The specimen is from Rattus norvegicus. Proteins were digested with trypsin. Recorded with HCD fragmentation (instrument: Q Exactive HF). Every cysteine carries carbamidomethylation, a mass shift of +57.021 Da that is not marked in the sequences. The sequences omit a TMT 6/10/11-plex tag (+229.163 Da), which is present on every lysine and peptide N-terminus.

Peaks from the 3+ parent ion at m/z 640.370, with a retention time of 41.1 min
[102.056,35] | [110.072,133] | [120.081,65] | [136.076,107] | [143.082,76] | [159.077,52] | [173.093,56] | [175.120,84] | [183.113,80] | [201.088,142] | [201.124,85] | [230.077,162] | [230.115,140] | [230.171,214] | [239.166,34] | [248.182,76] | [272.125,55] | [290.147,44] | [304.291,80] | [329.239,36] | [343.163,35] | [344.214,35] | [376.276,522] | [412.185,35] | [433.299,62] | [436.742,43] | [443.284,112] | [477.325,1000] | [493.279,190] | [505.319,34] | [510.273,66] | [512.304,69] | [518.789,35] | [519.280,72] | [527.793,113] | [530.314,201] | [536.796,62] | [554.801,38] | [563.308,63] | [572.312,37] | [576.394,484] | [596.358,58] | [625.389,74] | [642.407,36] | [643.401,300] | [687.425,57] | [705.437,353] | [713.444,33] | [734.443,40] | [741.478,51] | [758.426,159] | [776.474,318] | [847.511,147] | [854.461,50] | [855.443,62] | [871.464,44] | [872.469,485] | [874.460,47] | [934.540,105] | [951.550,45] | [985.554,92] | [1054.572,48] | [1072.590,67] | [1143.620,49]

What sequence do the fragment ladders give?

The precursor ion (m/z 640.370, charge 3+) has a neutral mass of 1918.088 Da.

Beginning at water plus a proton (19.018), read the y ions from the C-terminus:
y1 376.276: +357.258 = K(+229.16)
y2 477.325: +101.049 = T
y3 576.394: +99.069 = V
y4 705.437: +129.043 = E
y5 776.474: +71.037 = A
y6 847.511: +71.037 = A
y7 934.540: +87.029 = S
Final y -> MH+: 984.56 = a gap of unknown composition

From a start of one proton (1.007), the b ions read from the N-terminal end:
b1 344.214: +343.207 = N with the terminal +229.16
b2 443.284: +99.070 = V
b3 530.314: +87.030 = S
b4 643.401: +113.087 = L/I
b5 758.426: +115.025 = possibly D
b6 872.469: +114.043 = N
b7 985.554: +113.085 = L/I
b8 1072.590: +87.036 = S
b9 1143.620: +71.030 = A

That gives NVSL{115.025}NLSAAEVTK; these steps do not settle the rest. Mass does not tell L from I, so L stands for either.

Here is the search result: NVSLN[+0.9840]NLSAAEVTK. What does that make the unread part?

N[+0.9840] weighs 115.027, for the gap of 115.025.
The peptide's calculated mass is 1918.078 Da.

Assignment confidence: 98%
Fragment matches:
- y1, 376.276
- y2, 477.325
- y2 2+, 239.166
- y3, 576.394
- y4, 705.437
- y5, 776.474
- y6, 847.511
- y7, 934.540
- b1, 344.214
- b2, 443.284
- b3, 530.314
- b4, 643.401
- b5, 758.426
- b6, 872.469
- b7, 985.554
- b8, 1072.590
- b9, 1143.620
- y4-H2O, 687.425
- b3-H2O, 512.304
- b4-H2O, 625.389
- b6-H2O, 854.461
- b6-NH3, 855.443
- b8-H2O, 1054.572
- internal AA, 143.082
- internal SA, 159.077
- internal AE-CO, 173.093
- internal SL-H2O, 183.113
- internal AE, 201.088
- internal SL, 201.124
- internal N[+0.9840]N, 230.077
- internal SAA, 230.115
- internal AAE, 272.125
- internal LN[+0.9840]N, 343.163
- imm E, 102.056
- whole tag, 230.171